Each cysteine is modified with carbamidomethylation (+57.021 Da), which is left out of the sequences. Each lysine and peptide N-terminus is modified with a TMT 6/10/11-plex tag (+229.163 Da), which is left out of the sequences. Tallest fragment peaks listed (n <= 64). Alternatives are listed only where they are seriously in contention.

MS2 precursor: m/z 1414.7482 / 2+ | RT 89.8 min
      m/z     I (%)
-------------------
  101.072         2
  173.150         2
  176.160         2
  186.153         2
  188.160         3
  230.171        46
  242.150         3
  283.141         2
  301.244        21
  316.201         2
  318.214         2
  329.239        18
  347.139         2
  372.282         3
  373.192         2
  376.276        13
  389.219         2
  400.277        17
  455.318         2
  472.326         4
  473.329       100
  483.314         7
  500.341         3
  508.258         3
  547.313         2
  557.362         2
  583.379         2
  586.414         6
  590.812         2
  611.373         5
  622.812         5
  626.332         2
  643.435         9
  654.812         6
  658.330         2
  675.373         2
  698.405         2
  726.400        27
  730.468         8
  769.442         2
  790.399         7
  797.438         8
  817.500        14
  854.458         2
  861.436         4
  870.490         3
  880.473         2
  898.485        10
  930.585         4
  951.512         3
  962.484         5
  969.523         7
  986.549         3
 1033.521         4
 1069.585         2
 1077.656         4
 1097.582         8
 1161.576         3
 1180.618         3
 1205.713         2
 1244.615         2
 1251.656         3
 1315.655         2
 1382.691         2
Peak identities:
376.276: y1 +K
473.329: y2 +P
586.414: y3 +L
643.435: y4 +G
730.468: y5 +S
817.500: y6 +S
930.585: y7 +I
1077.656: y8 +F
1205.713: y9 +Q
898.485: y14^2
329.239: b1 +V
400.277: b2 +A
547.313: b3 +M(ox)
675.373: b4 +Q
790.399: b5 +D
861.436: b6 +A
962.484: b7 +T
1033.521: b8 +A
1161.576: b9 +Q
455.318: y2-H2O
483.314: b3-CH4SO
611.373: b4-CH4SO
726.400: b5-CH4SO
797.438: b6-CH4SO
969.523: b8-CH4SO
1097.582: b9-CH4SO
1244.615: b10-CH4SO
1315.655: b11-CH4SO
301.244: a1
372.282: a2
242.150: internal LQ
347.139: internal AM(ox)Q
373.192: internal MLQ
389.219: internal LQF
101.072: immonium Q
230.171: intact tag
Peptide call: VAM(ox)QDATAQM(ox)AMLQFISSGLPK
Assignment confidence: strong
Competing matches: VAM(ox)QDATAQMAM(ox)LQFISSGLPK - very weak
Formula: C117[13C]8H208N28[15N]2O37S3
Calculated mass: 2827.4688 Da
Precursor mass error: +4.6 ppm
Matched intensity: 84%
Precursor neutral mass: 2827.482 Da

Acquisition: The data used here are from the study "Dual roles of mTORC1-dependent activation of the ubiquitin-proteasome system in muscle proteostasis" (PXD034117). The sample derives from Mus musculus. Sample details: material: skeletal muscle. Protease for the digest: trypsin. Mass spectrometer used: Q Exactive HF.